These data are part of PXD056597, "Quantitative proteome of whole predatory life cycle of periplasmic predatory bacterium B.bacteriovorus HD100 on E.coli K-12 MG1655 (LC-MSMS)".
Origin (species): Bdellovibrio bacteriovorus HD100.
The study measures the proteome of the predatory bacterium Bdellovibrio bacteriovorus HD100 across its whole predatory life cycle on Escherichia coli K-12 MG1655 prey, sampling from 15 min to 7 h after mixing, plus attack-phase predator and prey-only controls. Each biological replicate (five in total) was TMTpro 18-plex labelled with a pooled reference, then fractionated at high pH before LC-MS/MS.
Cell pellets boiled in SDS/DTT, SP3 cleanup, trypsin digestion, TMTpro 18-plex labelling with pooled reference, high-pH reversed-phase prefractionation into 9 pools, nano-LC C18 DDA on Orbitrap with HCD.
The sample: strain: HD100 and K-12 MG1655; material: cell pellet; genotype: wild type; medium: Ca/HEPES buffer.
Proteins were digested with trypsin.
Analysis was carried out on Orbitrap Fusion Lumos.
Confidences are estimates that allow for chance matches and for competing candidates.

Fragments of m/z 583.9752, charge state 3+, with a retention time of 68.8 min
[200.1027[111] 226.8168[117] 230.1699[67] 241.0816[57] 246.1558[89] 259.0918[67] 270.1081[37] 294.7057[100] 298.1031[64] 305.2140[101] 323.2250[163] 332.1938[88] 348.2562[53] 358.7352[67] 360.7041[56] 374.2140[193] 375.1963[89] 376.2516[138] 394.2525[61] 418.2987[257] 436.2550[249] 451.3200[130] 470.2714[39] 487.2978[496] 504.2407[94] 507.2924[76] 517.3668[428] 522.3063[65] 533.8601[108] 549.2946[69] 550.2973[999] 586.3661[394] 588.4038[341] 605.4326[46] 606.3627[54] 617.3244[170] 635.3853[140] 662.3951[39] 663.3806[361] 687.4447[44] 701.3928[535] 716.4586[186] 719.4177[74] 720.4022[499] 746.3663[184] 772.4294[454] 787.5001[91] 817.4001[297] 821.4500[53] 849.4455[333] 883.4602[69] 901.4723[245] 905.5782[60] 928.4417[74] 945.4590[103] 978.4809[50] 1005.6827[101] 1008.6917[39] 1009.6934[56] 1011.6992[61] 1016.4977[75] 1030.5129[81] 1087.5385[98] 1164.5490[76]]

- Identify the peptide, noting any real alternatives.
  [+304.2071]-MNLGEEADVLQAR, very strong

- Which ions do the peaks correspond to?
  550.2973 b2
701.3928 y6
720.4022 b4
487.2978 y4
772.4294 y7
586.3661 y5
663.3806 b3
849.4455 b5
436.2550 b1
901.4723 y8
374.2140 y3
635.3853 a3
200.1027 int(QA)
305.2140 whole tag
1087.5385 y10
246.1558 y2
1030.5129 y9
1164.5490 b8
883.4602 y8-H2O
259.0918 int(EE)
522.3063 a2
241.0816 int(EE-H2O)
821.4500 a5
978.4809 b6
470.2714 y4-NH3